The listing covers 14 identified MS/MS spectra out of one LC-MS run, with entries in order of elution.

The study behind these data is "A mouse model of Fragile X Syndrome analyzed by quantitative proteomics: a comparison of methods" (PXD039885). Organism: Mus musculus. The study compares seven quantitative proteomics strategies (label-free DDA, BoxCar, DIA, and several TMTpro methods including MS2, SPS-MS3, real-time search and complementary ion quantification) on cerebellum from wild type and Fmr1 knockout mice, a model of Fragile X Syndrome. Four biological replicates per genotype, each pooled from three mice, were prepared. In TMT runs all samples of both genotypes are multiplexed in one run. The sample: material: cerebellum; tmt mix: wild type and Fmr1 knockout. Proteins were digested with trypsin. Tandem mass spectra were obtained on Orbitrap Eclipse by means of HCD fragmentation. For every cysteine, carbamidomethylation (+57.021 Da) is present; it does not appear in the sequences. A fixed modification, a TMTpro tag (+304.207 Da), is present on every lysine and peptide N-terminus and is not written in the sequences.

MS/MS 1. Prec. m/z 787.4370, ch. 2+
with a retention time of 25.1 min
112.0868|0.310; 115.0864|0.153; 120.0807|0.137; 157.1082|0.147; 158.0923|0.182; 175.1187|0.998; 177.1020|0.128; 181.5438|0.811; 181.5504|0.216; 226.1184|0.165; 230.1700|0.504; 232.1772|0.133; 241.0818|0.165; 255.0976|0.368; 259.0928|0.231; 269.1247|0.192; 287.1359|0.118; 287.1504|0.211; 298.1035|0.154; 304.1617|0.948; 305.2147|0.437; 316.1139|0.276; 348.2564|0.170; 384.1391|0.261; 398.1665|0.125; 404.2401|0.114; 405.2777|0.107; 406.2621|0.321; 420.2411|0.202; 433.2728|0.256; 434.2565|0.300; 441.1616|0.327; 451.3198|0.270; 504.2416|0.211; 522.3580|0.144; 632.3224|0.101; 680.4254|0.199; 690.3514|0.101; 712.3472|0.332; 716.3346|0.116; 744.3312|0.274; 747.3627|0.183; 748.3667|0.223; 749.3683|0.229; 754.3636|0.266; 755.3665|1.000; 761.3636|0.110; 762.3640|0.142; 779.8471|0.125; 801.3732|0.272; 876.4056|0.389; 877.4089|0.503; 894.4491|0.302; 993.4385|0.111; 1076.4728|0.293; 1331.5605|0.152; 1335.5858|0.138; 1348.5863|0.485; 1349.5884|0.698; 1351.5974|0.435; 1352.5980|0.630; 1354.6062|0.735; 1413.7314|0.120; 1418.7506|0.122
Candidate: QSSTADTQK, 0.90
PTMs: only the fixed ones
Precursor neutral mass: 1572.859 Da
Ions assigned: 451.3198 [y1] | 680.4254 [y3] | 433.2728 [b1] | 894.4491 [b6] | 877.4089 [b6-NH3] | 405.2777 [a1] | 305.2147 [tag ion]

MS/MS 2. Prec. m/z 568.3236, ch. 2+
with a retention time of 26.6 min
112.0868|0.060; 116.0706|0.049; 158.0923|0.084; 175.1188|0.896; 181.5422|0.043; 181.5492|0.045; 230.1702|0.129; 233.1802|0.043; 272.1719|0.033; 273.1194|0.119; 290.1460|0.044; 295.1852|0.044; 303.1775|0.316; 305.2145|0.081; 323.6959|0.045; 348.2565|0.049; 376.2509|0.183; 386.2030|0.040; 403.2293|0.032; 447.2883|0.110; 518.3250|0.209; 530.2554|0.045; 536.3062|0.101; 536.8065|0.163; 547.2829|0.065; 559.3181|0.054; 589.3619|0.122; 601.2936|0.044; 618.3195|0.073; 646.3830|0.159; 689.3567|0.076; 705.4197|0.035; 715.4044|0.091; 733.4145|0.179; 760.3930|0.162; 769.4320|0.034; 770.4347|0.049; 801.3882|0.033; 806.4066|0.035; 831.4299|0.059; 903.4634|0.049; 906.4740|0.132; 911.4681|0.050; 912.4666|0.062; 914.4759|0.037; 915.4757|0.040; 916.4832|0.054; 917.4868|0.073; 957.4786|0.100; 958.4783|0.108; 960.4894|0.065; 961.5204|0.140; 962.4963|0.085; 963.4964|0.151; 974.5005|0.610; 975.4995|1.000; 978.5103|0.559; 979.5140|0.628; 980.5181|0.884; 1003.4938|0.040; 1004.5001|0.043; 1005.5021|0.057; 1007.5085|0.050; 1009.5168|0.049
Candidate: AAAAGSLDR, 0.99
PTMs: only the fixed ones
Precursor neutral mass: 1134.633 Da
Ions assigned: 175.1188 [y1] | 290.1460 [y2] | 403.2293 [y3] | 547.2829 [y5] | 618.3195 [y6] | 689.3567 [y7] | 760.3930 [y8] | 376.2509 [b1] | 447.2883 [b2] | 518.3250 [b3] | 589.3619 [b4] | 646.3830 [b5] | 733.4145 [b6] | 961.5204 [b8] | 158.0923 [y1-NH3] | 273.1194 [y2-NH3] | 386.2030 [y3-NH3] | 530.2554 [y5-NH3] | 601.2936 [y6-NH3] | 715.4044 [b6-H2O] | 348.2565 [a1] | 705.4197 [a6] | 559.3181 [prec-H2O++] | 112.0868 [R-NH3 immonium] | 305.2145 [tag ion]

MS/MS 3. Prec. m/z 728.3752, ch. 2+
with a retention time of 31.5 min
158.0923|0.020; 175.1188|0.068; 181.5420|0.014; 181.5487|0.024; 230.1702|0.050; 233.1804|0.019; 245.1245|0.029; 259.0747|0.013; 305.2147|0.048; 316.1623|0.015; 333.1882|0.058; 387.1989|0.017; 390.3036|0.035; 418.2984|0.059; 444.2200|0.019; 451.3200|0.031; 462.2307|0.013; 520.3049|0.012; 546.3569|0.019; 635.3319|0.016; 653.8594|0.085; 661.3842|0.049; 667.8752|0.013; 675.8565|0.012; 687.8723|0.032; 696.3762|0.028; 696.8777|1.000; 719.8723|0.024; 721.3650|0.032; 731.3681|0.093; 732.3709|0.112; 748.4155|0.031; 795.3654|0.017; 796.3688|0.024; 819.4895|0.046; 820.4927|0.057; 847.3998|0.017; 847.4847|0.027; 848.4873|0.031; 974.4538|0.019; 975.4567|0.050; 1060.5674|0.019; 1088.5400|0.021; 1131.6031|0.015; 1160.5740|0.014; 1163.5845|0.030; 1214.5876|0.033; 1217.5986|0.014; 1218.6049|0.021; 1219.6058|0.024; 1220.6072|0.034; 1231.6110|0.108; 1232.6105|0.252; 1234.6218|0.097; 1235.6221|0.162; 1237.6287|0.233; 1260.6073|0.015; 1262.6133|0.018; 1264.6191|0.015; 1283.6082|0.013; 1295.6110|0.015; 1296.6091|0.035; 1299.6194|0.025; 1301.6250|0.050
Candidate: LQDSVM[Oxidation]EASR, 0.90
PTMs: oxidation on M6
Precursor neutral mass: 1454.736 Da
Ions assigned: 175.1188 [y1] | 333.1882 [y3] | 462.2307 [y4] | 795.3654 [y7] | 418.2984 [b1] | 546.3569 [b2] | 661.3842 [b3] | 748.4155 [b4] | 847.4847 [b5] | 158.0923 [y1-NH3] | 245.1245 [y2-NH3] | 316.1623 [y3-NH3] | 444.2200 [y4-H2O] | 731.3681 [y7-CH4SO] | 974.4538 [y9-CH4SO] | 390.3036 [a1] | 819.4895 [a5] | 696.3762 [prec-CH4SO++] | 305.2147 [tag ion]

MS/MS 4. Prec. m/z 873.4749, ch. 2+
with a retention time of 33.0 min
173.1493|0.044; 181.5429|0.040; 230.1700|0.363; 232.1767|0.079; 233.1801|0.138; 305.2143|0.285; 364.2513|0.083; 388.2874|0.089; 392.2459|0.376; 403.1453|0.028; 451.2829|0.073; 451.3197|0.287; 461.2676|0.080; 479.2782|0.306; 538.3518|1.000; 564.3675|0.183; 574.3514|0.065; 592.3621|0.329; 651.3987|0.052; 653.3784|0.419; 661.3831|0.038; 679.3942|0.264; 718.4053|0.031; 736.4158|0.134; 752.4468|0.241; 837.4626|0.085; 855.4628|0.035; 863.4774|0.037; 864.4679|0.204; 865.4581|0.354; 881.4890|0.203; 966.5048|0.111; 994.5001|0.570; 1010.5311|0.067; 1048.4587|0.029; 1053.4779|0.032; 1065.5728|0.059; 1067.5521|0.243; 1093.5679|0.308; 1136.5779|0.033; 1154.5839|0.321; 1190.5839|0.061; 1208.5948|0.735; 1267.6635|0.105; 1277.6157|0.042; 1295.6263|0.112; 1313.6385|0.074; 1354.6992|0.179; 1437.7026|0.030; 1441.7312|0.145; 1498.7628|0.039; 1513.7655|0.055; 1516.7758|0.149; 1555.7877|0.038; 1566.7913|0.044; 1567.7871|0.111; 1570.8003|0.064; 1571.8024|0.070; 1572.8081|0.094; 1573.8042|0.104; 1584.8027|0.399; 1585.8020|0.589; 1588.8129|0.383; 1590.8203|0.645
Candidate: SSLSGEEVDSK, 0.99
PTMs: only the fixed ones
Precursor neutral mass: 1744.935 Da
Ions assigned: 451.3197 [y1] | 538.3518 [y2] | 653.3784 [y3] | 752.4468 [y4] | 881.4890 [y5] | 1010.5311 [y6] | 1067.5521 [y7] | 1154.5839 [y8] | 1267.6635 [y9] | 1354.6992 [y10] | 392.2459 [b1] | 479.2782 [b2] | 592.3621 [b3] | 679.3942 [b4] | 736.4158 [b5] | 865.4581 [b6] | 994.5001 [b7] | 1093.5679 [b8] | 1208.5948 [b9] | 1295.6263 [b10] | 863.4774 [y5-H2O] | 1136.5779 [y8-H2O] | 461.2676 [b2-H2O] | 574.3514 [b3-H2O] | 661.3831 [b4-H2O] | 718.4053 [b5-H2O] | 1190.5839 [b9-H2O] | 1277.6157 [b10-H2O] | 364.2513 [a1] | 451.2829 [a2] | 564.3675 [a3] | 651.3987 [a4] | 837.4626 [a6] | 966.5048 [a7] | 1065.5728 [a8] | 864.4679 [prec-H2O++] | 403.1453 [int. SGEE] | 305.2143 [tag ion]

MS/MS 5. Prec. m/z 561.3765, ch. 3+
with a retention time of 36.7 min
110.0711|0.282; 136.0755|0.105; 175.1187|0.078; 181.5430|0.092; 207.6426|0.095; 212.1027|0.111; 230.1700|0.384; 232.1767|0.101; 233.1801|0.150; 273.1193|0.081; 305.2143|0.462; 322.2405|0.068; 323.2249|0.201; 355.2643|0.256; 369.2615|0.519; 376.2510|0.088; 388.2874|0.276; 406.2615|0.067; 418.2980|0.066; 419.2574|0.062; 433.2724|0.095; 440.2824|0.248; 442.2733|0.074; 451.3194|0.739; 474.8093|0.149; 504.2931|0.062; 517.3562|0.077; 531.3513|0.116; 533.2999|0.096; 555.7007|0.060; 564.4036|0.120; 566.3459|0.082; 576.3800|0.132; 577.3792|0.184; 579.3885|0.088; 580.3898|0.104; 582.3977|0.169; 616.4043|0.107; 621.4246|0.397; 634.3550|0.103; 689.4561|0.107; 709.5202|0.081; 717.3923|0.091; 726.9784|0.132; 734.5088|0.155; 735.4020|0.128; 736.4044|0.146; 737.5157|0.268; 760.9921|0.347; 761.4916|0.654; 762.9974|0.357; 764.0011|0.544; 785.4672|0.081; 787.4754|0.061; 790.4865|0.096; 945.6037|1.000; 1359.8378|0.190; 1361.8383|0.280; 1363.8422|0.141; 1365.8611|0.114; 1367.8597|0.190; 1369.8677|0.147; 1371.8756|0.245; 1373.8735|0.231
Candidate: KPNLGLK, 0.98
PTMs: only the fixed ones
Precursor neutral mass: 1681.108 Da
Ions assigned: 451.3194 [y1] | 564.4036 [y2] | 621.4246 [y3] | 734.5088 [y4] | 945.6037 [y6] | 737.5157 [b1] | 369.2615 [b1++] | 474.8093 [b3++] | 531.3513 [b4++] | 616.4043 [b6++] | 709.5202 [a1] | 555.7007 [prec-NH3+++] | 305.2143 [tag ion]

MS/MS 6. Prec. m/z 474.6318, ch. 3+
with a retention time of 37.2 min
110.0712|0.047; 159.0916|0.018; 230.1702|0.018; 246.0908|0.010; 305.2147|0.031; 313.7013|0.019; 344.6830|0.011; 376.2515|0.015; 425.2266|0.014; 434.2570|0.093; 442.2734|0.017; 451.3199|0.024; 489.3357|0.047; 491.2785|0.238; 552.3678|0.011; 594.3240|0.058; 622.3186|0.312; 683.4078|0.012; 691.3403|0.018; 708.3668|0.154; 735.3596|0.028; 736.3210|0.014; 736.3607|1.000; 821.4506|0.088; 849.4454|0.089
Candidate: ALHLMTK, 0.90
PTMs: only the fixed ones
Precursor neutral mass: 1420.874 Da
Ions assigned: 451.3199 [y1] | 552.3678 [y2] | 683.4078 [y3] | 376.2515 [b1] | 489.3357 [b2] | 313.7013 [b3++] | 110.0712 [H immonium] | 305.2147 [tag ion]

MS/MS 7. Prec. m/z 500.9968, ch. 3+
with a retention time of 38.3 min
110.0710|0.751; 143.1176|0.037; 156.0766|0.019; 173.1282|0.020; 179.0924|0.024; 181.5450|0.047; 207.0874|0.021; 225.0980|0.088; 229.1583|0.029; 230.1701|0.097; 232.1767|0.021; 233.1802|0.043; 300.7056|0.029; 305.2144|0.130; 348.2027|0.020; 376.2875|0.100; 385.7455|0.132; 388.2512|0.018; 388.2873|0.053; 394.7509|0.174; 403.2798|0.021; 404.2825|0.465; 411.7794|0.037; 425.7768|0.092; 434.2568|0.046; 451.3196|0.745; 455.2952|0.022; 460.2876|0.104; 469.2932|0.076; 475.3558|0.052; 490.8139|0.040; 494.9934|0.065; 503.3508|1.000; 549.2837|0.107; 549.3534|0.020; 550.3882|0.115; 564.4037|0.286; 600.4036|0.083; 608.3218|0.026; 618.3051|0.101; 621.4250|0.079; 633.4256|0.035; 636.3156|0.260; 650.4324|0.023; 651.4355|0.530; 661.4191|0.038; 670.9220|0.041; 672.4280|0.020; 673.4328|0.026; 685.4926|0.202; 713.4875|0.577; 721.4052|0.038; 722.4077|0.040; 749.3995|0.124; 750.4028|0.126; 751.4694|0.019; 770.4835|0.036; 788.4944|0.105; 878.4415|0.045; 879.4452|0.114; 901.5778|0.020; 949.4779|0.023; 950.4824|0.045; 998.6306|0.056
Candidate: VVPLHSLK, 0.99
PTMs: only the fixed ones
Precursor neutral mass: 1499.969 Da
Ions assigned: 451.3196 [y1] | 564.4037 [y2] | 651.4355 [y3] | 788.4944 [y4] | 394.7509 [y4++] | 901.5778 [y5] | 998.6306 [y6] | 549.3534 [y7++] | 404.2825 [b1] | 503.3508 [b2] | 600.4036 [b3] | 713.4875 [b4] | 425.7768 [b5++] | 469.2932 [b6++] | 633.4256 [y3-H2O] | 770.4835 [y4-H2O] | 385.7455 [y4-H2O++] | 490.8139 [y6-H2O++] | 460.2876 [b6-H2O++] | 376.2875 [a1] | 475.3558 [a2] | 685.4926 [a4] | 494.9934 [prec-H2O+++] | 207.0874 [int. HS-H2O] | 225.0980 [int. HS] | 348.2027 [int. PLH] | 110.0710 [H immonium] | 305.2144 [tag ion]

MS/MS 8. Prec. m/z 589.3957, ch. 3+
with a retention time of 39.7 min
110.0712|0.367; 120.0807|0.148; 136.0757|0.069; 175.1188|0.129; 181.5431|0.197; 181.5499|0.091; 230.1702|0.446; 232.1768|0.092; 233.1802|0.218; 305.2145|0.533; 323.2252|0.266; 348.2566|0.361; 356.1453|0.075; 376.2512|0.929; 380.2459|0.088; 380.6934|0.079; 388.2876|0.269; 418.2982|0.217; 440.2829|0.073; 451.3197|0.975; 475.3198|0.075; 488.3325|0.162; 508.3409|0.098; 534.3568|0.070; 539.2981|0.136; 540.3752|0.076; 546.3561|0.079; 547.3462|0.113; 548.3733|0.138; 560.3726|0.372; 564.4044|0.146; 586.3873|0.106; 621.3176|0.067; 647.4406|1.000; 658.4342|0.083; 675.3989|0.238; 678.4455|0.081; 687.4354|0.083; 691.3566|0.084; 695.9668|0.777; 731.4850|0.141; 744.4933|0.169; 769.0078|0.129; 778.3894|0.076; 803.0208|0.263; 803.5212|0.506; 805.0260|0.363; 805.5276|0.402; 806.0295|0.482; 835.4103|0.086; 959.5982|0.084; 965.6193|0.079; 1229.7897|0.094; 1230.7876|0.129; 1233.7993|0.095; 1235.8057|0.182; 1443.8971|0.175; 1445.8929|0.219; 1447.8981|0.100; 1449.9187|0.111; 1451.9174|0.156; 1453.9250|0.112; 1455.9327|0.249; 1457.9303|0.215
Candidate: APLTKPVK, 0.99
PTMs: only the fixed ones
Precursor neutral mass: 1765.165 Da
Ions assigned: 451.3197 [y1] | 647.4406 [y3] | 540.3752 [y4++] | 695.9668 [y7++] | 376.2512 [b1] | 586.3873 [b3] | 687.4354 [b4] | 560.3726 [b5++] | 658.4342 [b7++] | 348.2566 [a1] | 744.4933 [int. PLTK] | 305.2145 [tag ion]

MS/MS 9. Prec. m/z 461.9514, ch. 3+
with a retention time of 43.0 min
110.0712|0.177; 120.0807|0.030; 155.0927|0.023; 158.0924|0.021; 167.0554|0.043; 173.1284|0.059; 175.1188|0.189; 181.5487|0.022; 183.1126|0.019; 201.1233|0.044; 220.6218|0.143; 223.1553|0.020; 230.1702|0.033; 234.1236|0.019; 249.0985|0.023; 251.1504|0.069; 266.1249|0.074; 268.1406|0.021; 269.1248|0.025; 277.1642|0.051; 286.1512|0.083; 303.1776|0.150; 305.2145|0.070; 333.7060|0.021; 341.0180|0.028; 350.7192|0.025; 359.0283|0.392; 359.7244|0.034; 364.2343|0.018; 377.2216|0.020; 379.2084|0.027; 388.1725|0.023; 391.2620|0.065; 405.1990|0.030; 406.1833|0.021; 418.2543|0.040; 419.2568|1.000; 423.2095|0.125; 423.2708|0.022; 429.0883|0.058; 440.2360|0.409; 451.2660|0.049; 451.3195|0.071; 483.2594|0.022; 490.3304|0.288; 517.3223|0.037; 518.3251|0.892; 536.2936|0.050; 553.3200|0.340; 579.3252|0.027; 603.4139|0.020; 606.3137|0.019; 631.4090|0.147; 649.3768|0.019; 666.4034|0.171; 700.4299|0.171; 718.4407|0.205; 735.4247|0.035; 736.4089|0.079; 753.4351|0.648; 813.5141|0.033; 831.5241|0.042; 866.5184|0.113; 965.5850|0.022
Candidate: NVLSLLHQR, 0.99
PTMs: only the fixed ones
Precursor neutral mass: 1382.832 Da
Ions assigned: 175.1188 [y1] | 303.1776 [y2] | 440.2360 [y3] | 220.6218 [y3++] | 553.3200 [y4] | 277.1642 [y4++] | 666.4034 [y5] | 333.7060 [y5++] | 753.4351 [y6] | 377.2216 [y6++] | 866.5184 [y7] | 965.5850 [y8] | 419.2568 [b1] | 518.3251 [b2] | 631.4090 [b3] | 718.4407 [b4] | 831.5241 [b5] | 158.0924 [y1-NH3] | 286.1512 [y2-NH3] | 423.2095 [y3-NH3] | 536.2936 [y4-NH3] | 649.3768 [y5-NH3] | 735.4247 [y6-H2O] | 736.4089 [y6-NH3] | 700.4299 [b4-H2O] | 813.5141 [b5-H2O] | 391.2620 [a1] | 490.3304 [a2] | 603.4139 [a3] | 173.1284 [int. LS-CO] | 183.1126 [int. LS-H2O] | 201.1233 [int. LS] | 223.1553 [int. LH-CO] | 251.1504 [int. LH] | 266.1249 [int. HQ] | 364.2343 [int. LLH] | 379.2084 [int. LHQ] | 451.2660 [int. SLLH] | 110.0712 [H immonium] | 305.2145 [tag ion]

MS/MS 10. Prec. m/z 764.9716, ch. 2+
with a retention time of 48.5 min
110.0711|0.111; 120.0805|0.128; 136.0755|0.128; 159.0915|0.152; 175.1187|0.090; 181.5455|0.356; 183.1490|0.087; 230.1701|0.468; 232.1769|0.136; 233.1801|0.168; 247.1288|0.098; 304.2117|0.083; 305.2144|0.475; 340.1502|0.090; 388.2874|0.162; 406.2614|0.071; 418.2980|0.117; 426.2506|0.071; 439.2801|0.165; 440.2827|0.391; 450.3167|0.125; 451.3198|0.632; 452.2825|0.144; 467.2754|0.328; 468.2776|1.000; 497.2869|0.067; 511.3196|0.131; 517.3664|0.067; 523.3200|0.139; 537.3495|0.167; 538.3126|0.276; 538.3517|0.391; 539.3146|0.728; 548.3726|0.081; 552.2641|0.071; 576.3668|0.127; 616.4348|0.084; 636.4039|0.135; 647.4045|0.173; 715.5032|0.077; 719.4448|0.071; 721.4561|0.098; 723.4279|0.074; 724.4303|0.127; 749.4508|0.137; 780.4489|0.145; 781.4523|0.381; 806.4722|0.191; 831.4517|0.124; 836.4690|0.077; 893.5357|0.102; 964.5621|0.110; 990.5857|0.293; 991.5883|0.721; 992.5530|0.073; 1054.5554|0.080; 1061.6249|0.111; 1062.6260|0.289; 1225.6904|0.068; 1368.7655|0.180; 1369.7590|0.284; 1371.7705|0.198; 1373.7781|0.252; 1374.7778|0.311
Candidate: FAITLNNK, 0.90
PTMs: only the fixed ones
Precursor neutral mass: 1527.929 Da
Ions assigned: 451.3198 [y1] | 893.5357 [y5] | 452.2825 [b1] | 523.3200 [b2] | 636.4039 [b3] | 719.4448 [b4-H2O] | 120.0805 [F immonium] | 305.2144 [tag ion]
Likely co-fragmented peptide: YAPLGWSK/2 at m/z 765.45, with 538.3517 [y2] | 539.3146 [b2] | 724.4303 [y3] | 749.4508 [b4] | 781.4523 [y4] | 806.4722 [b5] | 991.5883 [y6] | 992.5530 [b6] | 1062.6260 [y7]

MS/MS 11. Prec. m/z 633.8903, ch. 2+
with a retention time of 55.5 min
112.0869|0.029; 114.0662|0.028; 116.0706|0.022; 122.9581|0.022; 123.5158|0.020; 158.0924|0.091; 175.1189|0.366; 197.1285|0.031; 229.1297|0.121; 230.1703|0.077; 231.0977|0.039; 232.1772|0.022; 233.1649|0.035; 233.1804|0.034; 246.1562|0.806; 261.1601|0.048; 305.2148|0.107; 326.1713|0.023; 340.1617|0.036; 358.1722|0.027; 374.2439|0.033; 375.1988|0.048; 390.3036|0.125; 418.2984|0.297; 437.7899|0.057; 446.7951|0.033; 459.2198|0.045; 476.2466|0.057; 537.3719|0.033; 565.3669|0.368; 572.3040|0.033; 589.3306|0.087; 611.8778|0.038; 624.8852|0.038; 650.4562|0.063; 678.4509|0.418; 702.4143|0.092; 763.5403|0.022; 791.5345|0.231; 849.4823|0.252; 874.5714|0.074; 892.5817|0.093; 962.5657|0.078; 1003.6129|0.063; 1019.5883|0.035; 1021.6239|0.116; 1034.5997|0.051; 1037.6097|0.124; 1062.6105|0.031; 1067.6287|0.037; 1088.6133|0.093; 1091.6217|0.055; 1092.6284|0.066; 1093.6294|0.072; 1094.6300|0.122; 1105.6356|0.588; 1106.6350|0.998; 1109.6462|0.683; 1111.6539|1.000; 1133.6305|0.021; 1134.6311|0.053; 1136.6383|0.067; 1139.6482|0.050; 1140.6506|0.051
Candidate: LFILTEAR, 0.99
PTMs: only the fixed ones
Precursor neutral mass: 1265.766 Da
Ions assigned: 175.1189 [y1] | 246.1562 [y2] | 375.1988 [y3] | 476.2466 [y4] | 589.3306 [y5] | 702.4143 [y6] | 849.4823 [y7] | 418.2984 [b1] | 565.3669 [b2] | 678.4509 [b3] | 791.5345 [b4] | 892.5817 [b5] | 1021.6239 [b6] | 158.0924 [y1-NH3] | 229.1297 [y2-NH3] | 358.1722 [y3-NH3] | 459.2198 [y4-NH3] | 572.3040 [y5-NH3] | 874.5714 [b5-H2O] | 1003.6129 [b6-H2O] | 390.3036 [a1] | 537.3719 [a2] | 650.4562 [a3] | 763.5403 [a4] | 624.8852 [prec-H2O++] | 231.0977 [int. TE] | 233.1649 [int. FI-CO] | 261.1601 [int. FI] | 374.2439 [int. FIL] | 112.0869 [R-NH3 immonium] | 305.2148 [tag ion]

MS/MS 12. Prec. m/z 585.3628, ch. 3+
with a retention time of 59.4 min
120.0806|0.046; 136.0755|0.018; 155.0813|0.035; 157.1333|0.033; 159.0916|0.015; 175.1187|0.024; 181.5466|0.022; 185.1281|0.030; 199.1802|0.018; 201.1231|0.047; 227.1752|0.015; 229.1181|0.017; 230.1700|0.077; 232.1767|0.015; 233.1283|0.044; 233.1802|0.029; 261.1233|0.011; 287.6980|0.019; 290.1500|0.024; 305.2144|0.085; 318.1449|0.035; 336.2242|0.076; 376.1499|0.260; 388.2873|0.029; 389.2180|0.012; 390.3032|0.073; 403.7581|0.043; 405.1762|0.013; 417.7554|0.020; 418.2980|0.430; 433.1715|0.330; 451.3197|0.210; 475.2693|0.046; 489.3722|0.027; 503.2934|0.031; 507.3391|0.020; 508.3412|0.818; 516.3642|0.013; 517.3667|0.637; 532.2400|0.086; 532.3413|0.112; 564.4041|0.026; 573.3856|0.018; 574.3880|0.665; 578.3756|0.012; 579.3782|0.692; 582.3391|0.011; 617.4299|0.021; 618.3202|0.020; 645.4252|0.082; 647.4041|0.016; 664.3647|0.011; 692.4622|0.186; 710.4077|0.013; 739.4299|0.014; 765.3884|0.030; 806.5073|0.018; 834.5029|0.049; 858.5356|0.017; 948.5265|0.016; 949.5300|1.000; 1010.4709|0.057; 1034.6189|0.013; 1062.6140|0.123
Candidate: LVGPYDILAGK, 0.99
PTMs: only the fixed ones
Precursor neutral mass: 1753.067 Da
Ions assigned: 451.3197 [y1] | 508.3412 [y2] | 579.3782 [y3] | 692.4622 [y4] | 418.2980 [b1] | 517.3667 [b2] | 574.3880 [b3] | 834.5029 [b5] | 949.5300 [b6] | 1062.6140 [b7] | 582.3391 [y8-NH3++] | 390.3032 [a1] | 489.3722 [a2] | 806.5073 [a5] | 1034.6189 [a7] | 155.0813 [int. GP] | 157.1333 [int. LA-CO] | 185.1281 [int. LA] | 199.1802 [int. IL-CO] | 201.1231 [int. DI-CO] | 227.1752 [int. IL] | 229.1181 [int. DI] | 233.1283 [int. PY-CO] | 261.1233 [int. PY] | 318.1449 [int. GPY] | 376.1499 [int. PYD] | 433.1715 [int. GPYD] | 136.0755 [Y immonium] | 305.2144 [tag ion]

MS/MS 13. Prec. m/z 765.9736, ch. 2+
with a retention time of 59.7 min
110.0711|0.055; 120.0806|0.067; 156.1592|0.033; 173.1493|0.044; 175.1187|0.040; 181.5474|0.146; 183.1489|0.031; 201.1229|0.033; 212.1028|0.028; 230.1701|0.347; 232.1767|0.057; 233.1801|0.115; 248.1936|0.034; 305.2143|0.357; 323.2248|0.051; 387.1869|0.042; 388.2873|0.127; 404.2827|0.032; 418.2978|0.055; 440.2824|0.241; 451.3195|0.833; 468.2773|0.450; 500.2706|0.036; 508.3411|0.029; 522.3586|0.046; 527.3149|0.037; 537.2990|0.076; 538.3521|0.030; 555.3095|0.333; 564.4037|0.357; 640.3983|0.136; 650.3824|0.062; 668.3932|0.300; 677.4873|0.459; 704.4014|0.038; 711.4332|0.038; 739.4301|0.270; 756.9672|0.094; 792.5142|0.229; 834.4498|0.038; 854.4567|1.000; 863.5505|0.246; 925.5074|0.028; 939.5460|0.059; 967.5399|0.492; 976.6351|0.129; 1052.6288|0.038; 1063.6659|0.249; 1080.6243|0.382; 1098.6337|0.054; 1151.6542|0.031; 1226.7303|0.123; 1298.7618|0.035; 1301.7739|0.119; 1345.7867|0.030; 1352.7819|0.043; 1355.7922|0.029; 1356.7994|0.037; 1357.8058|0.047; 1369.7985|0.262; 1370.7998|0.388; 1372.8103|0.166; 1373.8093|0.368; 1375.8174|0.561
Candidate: YSLADLLK, 0.99
PTMs: only the fixed ones
Precursor neutral mass: 1529.933 Da
Ions assigned: 451.3195 [y1] | 564.4037 [y2] | 677.4873 [y3] | 792.5142 [y4] | 863.5505 [y5] | 976.6351 [y6] | 1063.6659 [y7] | 468.2773 [b1] | 555.3095 [b2] | 668.3932 [b3] | 739.4301 [b4] | 854.4567 [b5] | 967.5399 [b6] | 1080.6243 [b7] | 537.2990 [b2-H2O] | 650.3824 [b3-H2O] | 440.2824 [a1] | 527.3149 [a2] | 640.3983 [a3] | 711.4332 [a4] | 939.5460 [a6] | 1052.6288 [a7] | 756.9672 [prec-H2O++] | 201.1229 [int. SL] | 387.1869 [int. SLAD] | 305.2143 [tag ion]

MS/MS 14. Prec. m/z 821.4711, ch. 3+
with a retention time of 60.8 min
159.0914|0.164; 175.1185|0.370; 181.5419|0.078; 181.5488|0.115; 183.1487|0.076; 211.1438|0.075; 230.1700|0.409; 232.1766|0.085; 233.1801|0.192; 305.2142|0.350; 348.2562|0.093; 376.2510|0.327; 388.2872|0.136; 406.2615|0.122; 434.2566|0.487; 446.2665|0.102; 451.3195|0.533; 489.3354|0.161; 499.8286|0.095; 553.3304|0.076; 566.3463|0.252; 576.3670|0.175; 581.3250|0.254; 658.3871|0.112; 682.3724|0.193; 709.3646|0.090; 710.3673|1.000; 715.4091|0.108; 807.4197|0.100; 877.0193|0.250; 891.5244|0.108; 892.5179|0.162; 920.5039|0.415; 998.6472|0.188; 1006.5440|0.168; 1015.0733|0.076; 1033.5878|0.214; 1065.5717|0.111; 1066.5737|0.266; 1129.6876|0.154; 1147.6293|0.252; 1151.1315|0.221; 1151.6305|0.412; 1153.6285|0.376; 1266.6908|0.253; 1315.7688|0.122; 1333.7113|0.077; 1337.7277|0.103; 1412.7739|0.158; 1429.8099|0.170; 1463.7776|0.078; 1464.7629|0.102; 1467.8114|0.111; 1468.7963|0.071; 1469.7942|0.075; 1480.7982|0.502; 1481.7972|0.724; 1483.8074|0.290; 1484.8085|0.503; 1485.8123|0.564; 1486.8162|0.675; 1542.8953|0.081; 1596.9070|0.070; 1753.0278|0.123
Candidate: EFEPLLNWMKDK, 0.99
PTMs: only the fixed ones
Precursor neutral mass: 2461.391 Da
Ions assigned: 451.3195 [y1] | 566.3463 [y2] | 998.6472 [y3] | 499.8286 [y3++] | 1129.6876 [y4] | 1315.7688 [y5] | 658.3871 [y5++] | 1429.8099 [y6] | 715.4091 [y6++] | 1542.8953 [y7] | 1753.0278 [y9] | 877.0193 [y9++] | 1015.0733 [y11++] | 434.2566 [b1] | 581.3250 [b2] | 710.3673 [b3] | 807.4197 [b4] | 920.5039 [b5] | 1033.5878 [b6] | 1147.6293 [b7] | 1333.7113 [b8] | 1464.7629 [b9] | 1006.5440 [b11++] | 1412.7739 [y6-NH3] | 406.2615 [a1] | 553.3304 [a2] | 682.3724 [a3] | 183.1487 [int. PL-CO] | 211.1438 [int. PL] | 159.0914 [W immonium] | 305.2142 [tag ion]